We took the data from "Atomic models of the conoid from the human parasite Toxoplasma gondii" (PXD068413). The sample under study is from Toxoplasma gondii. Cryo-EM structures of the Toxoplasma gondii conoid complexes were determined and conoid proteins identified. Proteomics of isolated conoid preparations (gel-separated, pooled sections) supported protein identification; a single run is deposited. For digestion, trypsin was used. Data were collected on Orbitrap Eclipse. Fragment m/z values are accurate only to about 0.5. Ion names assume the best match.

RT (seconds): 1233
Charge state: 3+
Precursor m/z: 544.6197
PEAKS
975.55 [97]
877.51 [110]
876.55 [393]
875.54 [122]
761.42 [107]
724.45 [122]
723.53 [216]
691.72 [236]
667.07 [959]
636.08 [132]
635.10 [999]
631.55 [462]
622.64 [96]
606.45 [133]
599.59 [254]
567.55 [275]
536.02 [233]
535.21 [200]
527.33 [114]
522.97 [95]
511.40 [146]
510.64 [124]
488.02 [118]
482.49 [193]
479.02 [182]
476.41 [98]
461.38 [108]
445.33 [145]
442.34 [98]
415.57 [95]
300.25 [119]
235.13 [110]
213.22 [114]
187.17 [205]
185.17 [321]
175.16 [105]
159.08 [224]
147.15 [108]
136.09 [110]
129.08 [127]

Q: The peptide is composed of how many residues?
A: It contains 15 residues.

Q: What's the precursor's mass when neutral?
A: Neutral mass = 3 × (m/z − 1.00728) = 1630.837 Da.

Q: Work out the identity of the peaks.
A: 159.08 is a2; 175.16 is y1; 187.17 is b2; 300.25 is b3; 442.34 is y8^2+; 476.41 is y4; 510.64 is y9^2+; 567.55 is y10^2+; 631.55 is y11^2+; 667.07 is y12^2+; 723.53 is y13^2+

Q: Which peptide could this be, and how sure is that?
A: DAIAQLHGRPPPGM[Oxidation]R 0.99